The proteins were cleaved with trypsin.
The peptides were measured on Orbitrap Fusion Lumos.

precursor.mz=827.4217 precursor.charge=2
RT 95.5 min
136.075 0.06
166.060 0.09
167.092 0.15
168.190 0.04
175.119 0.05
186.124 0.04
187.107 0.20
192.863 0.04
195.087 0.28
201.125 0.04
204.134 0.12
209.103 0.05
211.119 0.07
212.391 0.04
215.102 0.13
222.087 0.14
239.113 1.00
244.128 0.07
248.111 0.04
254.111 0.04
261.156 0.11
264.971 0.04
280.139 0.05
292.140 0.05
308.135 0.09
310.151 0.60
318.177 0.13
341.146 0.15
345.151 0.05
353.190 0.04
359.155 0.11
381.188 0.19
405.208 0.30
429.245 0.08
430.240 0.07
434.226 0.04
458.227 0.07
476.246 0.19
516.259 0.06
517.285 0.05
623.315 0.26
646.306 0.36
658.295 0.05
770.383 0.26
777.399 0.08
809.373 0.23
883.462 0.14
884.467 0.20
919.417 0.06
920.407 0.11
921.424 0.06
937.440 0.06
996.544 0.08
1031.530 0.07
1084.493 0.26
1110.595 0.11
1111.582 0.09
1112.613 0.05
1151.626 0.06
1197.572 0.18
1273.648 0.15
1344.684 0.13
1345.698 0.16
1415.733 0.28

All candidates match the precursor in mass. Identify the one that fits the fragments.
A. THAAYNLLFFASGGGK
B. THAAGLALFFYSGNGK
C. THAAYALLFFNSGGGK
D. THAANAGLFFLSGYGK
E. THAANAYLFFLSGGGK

Option A: THAAYNLLFFASGGGK. How many b and y ions match? 19 for A, 9 for B, 11 for C, 7 for D and 10 for E.

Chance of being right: 99%
Ions assigned: 239.113 (b2) | 310.151 (b3) | 405.208 (y5) | 1415.733 (y14) | 770.383 (y8) | 623.315 (y7) | 884.467 (b8) | 187.107 (y2-NH3) | 381.188 (b4) | 476.246 (y6) | 1345.698 (y13 isotope) | 1273.648 (y12) | 883.462 (y9) | 318.177 (y4) | 1344.684 (y13) | 204.134 (y2) | 261.156 (y3) | 1110.595 (y11) | 996.544 (y10) | 1031.530 (b9) | 244.128 (y3-NH3) | 211.119 (a2) | 136.075 (immonium Y) | 292.140 (b3-H2O) | 658.295 (b6) | 209.103 (internal HA) | 280.139 (internal HAA) | 434.226 (b8-NH3²⁺) | 353.190 (a4) | 186.124 (y2-H2O)
Likely interfering peptide: DVSGVLFQYPDTEGK (2+), giving 215.102 (b2) | 359.155 (b4) | 458.227 (b5) | 646.306 (y6) | 1084.493 (y9) | 1197.572 (y10)